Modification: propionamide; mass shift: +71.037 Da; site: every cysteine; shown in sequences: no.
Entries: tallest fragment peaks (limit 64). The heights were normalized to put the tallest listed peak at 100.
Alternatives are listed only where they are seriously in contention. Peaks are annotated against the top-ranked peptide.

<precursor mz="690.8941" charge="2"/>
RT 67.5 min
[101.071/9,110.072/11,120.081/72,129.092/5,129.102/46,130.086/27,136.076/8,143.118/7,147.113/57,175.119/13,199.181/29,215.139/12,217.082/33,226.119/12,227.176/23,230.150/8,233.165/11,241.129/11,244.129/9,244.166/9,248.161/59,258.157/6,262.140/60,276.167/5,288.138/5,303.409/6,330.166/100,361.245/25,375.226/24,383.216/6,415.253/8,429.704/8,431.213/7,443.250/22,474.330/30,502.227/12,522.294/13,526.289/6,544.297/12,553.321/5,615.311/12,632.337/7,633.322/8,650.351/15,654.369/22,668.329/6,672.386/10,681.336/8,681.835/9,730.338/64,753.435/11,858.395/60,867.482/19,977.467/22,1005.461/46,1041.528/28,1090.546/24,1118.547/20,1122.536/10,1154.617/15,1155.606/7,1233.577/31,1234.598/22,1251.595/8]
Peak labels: y1 175.12, y3 383.22, y5 553.32, y6 654.37, y7 753.44, y8 867.48, y9 1041.53, y10 1154.62, b2 227.18, a2 199.18, H immonium 110.07
Proposed peptide: LIICNVTGIAHR (high)
PTMs: only the fixed ones
Calculated mass: 1379.7707 Da
Intensity explained: 14%
Bond coverage: 8 of 11
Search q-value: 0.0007
Source protein: Transcription elongation factor SPT6 (SUPT6H, Q7KZ85)
Taxon: Homo sapiens

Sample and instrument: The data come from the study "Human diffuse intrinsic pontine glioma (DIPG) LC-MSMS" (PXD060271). The sample material stems from Homo sapiens. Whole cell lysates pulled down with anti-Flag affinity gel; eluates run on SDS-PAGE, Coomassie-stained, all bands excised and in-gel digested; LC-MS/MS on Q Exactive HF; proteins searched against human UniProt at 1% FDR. The peptides result from digestion with trypsin. Instrument: Q Exactive HF (fragmentation by HCD).